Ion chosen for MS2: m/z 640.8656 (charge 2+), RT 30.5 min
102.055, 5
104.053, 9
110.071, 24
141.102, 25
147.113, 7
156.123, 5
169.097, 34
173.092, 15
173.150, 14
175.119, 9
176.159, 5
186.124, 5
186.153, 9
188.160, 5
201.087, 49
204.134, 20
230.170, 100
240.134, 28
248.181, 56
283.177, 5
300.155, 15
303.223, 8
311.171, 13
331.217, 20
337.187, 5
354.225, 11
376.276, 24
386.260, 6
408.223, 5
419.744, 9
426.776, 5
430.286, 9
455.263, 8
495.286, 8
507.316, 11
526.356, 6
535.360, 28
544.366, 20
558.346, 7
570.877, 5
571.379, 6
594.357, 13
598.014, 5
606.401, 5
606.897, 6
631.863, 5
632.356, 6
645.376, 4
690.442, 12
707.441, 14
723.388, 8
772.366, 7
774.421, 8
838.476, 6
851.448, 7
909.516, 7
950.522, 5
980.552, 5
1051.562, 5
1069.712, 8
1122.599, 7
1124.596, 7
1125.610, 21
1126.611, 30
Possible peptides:
- (tmt)-TVQSEMK(tmt), probability 99%
Modified residues: a TMT 6/10/11-plex tag on the N-terminus and a TMT 6/10/11-plex tag on K7 | Elemental formula: C49[13C]8H99N11[15N]2O17S | Precursor mass error: -3.5 ppm | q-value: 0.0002 | Order not shown by the fragments: none
Fragment annotation: 102.06 is Imm-E; 104.05 is Imm-M; 230.17 is cleaved tag; 303.22 is a1; 331.22 is b1; 376.28 is y1; 430.29 is b2; 507.32 is y2; 558.35 is b3; 631.86 is precursor-H2O^2; 632.36 is precursor-NH3^2; 645.38 is b4; 723.39 is y4; 774.42 is b5; 851.45 is y5; 950.52 is y6

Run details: Peptides were generated by digestion with trypsin. MS instrument: Q Exactive | fragmentation: HCD.